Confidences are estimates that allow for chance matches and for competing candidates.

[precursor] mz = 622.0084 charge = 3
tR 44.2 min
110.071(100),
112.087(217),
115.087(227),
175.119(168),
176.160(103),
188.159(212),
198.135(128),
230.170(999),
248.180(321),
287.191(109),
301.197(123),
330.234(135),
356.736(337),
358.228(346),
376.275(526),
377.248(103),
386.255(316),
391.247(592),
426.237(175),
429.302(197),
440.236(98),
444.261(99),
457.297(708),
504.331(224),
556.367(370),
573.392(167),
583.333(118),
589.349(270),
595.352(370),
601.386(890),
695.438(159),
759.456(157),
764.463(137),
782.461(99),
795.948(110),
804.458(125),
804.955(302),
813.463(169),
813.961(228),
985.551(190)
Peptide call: (+229.16)-GAVVRS(+79.97)PEGTPQK(+229.16)
ID confidence: very high, 99%
Modifications: a TMT 6/10/11-plex tag on the N-terminus, phosphorylation on S6 and a TMT 6/10/11-plex tag on K13; Molecular formula: C72[13C]8H137N20[15N]2O26P; Calculated mass: 1863.0021 Da; Explained intensity: 65%; Cleavages seen: 10 of 12; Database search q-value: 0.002; Species: Homo sapiens
Fragment assignments: 230.17 is cleaved tag, 601.39 is y3, 457.30 is b3, 391.25 is b6-H3PO4^2, 376.28 is y1, 556.37 is b4, 358.23 is b2, 356.74 is b5^2, 589.35 is prec-H3PO4^3, 504.33 is y2, 112.09 is immonium R-NH3, 429.30 is a3, 985.55 is y7, 695.44 is b5-NH3, 759.46 is y5, 330.23 is a2, 301.20 is y3^2, 583.33 is b10-H3PO4^2, 287.19 is b1, 440.24 is b6^2

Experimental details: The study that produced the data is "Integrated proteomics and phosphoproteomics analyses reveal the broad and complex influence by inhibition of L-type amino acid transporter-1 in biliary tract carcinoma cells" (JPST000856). Organism of origin: Homo sapiens. Digestion: trypsin. The spectra were recorded on Q Exactive.